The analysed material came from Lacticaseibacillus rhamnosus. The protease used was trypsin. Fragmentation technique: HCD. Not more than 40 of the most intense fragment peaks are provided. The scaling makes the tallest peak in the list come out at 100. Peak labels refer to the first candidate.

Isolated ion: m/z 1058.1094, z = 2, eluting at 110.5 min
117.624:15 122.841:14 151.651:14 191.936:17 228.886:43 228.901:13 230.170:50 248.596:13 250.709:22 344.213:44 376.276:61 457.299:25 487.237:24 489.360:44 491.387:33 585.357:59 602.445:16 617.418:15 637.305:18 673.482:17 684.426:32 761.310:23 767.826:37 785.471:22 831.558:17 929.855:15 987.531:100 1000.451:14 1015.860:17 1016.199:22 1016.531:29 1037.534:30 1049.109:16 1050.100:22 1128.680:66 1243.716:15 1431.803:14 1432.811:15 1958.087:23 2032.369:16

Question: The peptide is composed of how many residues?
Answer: The peptide has 16 residues.

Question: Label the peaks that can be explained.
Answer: 376.276 y1 | 489.360 y2 | 602.445 y3 | 673.482 y4 | 831.558 y6 | 1128.680 y9 | 1243.716 y10 | 1431.803 y12 | 344.213 b1 | 457.299 b2 | 585.357 b3 | 684.426 b4 | 785.471 b5 | 987.531 b7 | 1049.109 precursor-H2O^2 | 230.170 tag ion | 1432.811 y12 M+1

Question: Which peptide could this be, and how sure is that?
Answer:
1. [TMT6plex]-NIQVTSDPAESAAIIK[TMT6plex] (0.99)

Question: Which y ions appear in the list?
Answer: y1, y2, y3, y4, y6, y9, y10 and y12.

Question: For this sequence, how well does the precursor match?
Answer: Theoretical m/z 1058.1067; mass error +2.5 ppm.